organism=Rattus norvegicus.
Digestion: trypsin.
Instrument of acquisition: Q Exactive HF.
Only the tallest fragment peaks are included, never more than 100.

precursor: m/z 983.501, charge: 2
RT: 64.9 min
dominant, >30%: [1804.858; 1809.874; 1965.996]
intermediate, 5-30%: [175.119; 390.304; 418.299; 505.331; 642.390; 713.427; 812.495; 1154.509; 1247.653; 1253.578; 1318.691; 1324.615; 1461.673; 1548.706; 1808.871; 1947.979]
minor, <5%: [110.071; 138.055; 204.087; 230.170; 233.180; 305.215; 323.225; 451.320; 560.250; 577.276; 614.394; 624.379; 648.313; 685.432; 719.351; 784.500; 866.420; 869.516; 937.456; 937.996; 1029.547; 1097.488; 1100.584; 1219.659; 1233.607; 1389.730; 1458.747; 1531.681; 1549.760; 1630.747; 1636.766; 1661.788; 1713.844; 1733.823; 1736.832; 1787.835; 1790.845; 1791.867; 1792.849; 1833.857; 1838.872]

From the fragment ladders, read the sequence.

Precursor (2+) at m/z 983.501: neutral mass 1964.987 Da.

y ions: C-terminus first, starting mass water plus a proton (19.018):
y1 175.119: +156.101 = R
y? 577.276: +402.157 = unidentified residues
y? 648.313: +71.037 = A
y? 719.351: +71.038 = A
y? 866.420: +147.069 = F
y? 937.456: +71.036 = A
y? 1097.488: +160.032 = C(+57.02)
y? 1154.509: +57.021 = G
y? 1253.578: +99.069 = V
y? 1324.615: +71.037 = A
y? 1461.673: +137.058 = H
y? 1548.706: +87.033 = S
Interval from the last y ion to the full peptide (MH+): 417.29 = L/I with the terminal +304.21

b series, read from the N-terminus, starting from a proton (1.007):
b1 418.299: +417.292 = L/I with the terminal +304.21
b2 505.331: +87.032 = S
b3 642.390: +137.059 = H
b4 713.427: +71.037 = A
b5 812.495: +99.068 = V
b6 869.516: +57.021 = G
b7 1029.547: +160.031 = C(+57.02)
b8 1100.584: +71.037 = A
b9 1247.653: +147.069 = F
b10 1318.691: +71.038 = A
b11 1389.730: +71.039 = A
b12 1549.760: +160.030 = C(+57.02)
Subtracting water and the last b ion from MH+: 398.22 = unidentified residues

Given the precursor mass, the b ion at 1549.760 and the y ion at 175.119 break bonds that are 242.12 apart: a gap (could be E + L/I, in either order)

Sequence with mass gaps: (tmtpro)-LSHAVGC(cam)AFAAC(cam)<242.12>R. Any L could be I.

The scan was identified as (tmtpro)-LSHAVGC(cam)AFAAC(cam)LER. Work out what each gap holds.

LE accounts for the 242.12 gap (calc. 242.127).
Peptide mass: 1964.989 Da (calculated).

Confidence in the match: secure
Annotation: 110.071 [H immonium], 175.119 [y1+], 305.215 [tag ion], 390.304 [a1+], 418.299 [b1+], 505.331 [b2+], 560.250 [y4-NH3+], 577.276 [y4+], 614.394 [a3+], 624.379 [b3-H2O+], 642.390 [b3+], 648.313 [y5+], 685.432 [a4+], 713.427 [b4+], 719.351 [y6+], 784.500 [a5+], 812.495 [b5+], 866.420 [y7+], 869.516 [b6+], 937.456 [y8+], 1029.547 [b7+], 1097.488 [y9+], 1100.584 [b8+], 1154.509 [y10+], 1219.659 [a9+], 1247.653 [b9+], 1253.578 [y11+], 1318.691 [b10+], 1324.615 [y12+], 1389.730 [b11+], 1461.673 [y13+], 1531.681 [y14-NH3+], 1548.706 [y14+], 1549.760 [b12+], 1965.996 [precursor+]